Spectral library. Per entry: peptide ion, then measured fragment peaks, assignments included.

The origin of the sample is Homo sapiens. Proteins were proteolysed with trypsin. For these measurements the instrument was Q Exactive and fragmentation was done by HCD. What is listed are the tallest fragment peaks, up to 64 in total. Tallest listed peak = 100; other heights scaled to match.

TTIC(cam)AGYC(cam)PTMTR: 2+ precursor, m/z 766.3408
109.49 | 5
112.08 | 6
113.07 | 4
117.39 | 4
126.05 | 6
129.10 | 4
130.09 | 24
131.12 | 17
133.04 | 27 (imm. C(cam))
136.08 | 10 (imm. Y)
138.05 | 22
141.07 | 10
157.10 | 11
157.13 | 4
168.07 | 6
171.11 | 4 (PT-28 internal)
175.11 | 25 (a2)
175.12 | 22 (y1)
181.10 | 4 (PT-18 internal)
183.11 | 7
185.09 | 50 (b2-18)
187.14 | 12 (TI-28 internal)
199.11 | 6 (PT internal)
203.10 | 39 (b2)
204.08 | 20 (C(cam)A-28 internal)
215.14 | 4 (TI internal)
226.15 | 7
232.07 | 21 (C(cam)A internal)
246.13 | 7 (IC(cam)-28 internal)
254.15 | 14
257.10 | 6
259.14 | 4 (y2-17)
272.17 | 7
274.12 | 13 (IC(cam) internal)
276.17 | 10 (y2)
289.10 | 24 (C(cam)AG internal)
298.18 | 40 (b3-18)
316.19 | 5 (b3)
325.15 | 5
333.21 | 6
359.14 | 8 (C(cam)PT internal)
381.12 | 5 (GYC(cam) internal)
385.21 | 3
390.18 | 4 (y3-17)
398.15 | 7
407.21 | 7 (y3)
416.16 | 6
424.16 | 11
431.20 | 3 (PTMT internal)
452.16 | 8 (C(cam)AGY internal)
458.20 | 4 (b4-18)
508.26 | 4 (y4)
545.27 | 5
588.28 | 16 (y5-17)
605.31 | 65 (y5)
748.31 | 9 (y6-17)
817.46 | 8
928.40 | 28 (y7)
930.40 | 4
985.42 | 100 (y8)
1056.46 | 81 (y9)
1199.46 | 4 (y10-17)
1216.49 | 74 (y10)
1329.57 | 14 (y11)
Est. probability: 0.99

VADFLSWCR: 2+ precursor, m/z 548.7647
84.04 | 9
84.08 | 15
86.10 | 100 (imm. L/I)
87.06 | 3
89.06 | 7
97.43 | 7
101.07 | 8
110.07 | 21
112.09 | 12 (imm. R-17)
115.09 | 5
120.08 | 58 (imm. F)
129.10 | 13
130.06 | 7
133.04 | 12
133.09 | 7
136.08 | 12
141.10 | 5
143.12 | 65 (a2)
147.11 | 5
158.09 | 8 (y1-17)
159.09 | 15 (imm. W)
162.02 | 4
166.09 | 6
169.10 | 8
169.13 | 5
171.11 | 43 (b2)
175.12 | 31 (y1)
177.10 | 14
179.05 | 22
183.11 | 5
185.16 | 9
201.11 | 9
205.10 | 14
226.12 | 9
228.13 | 12
229.10 | 9
233.16 | 13 (FL-28 internal)
235.11 | 21 (DF-28 internal)
246.12 | 5 (SW-28 internal)
261.10 | 9 (y2-17)
261.16 | 7 (FL internal)
263.10 | 10 (DF internal)
274.12 | 8 (SW internal)
278.12 | 6 (y2)
282.18 | 6
286.14 | 28 (b3)
294.18 | 5
318.18 | 9
325.19 | 9
334.14 | 7 (ADF internal)
376.18 | 5 (DFL internal)
393.23 | 4
405.21 | 5
447.18 | 7 (y3-17)
464.21 | 6 (y3)
482.23 | 10
551.24 | 33 (y4)
664.33 | 26 (y5)
668.31 | 15
753.30 | 8
781.40 | 9
811.39 | 25 (y6)
926.42 | 22 (y7)
997.46 | 15 (y8)
Est. probability: 0.99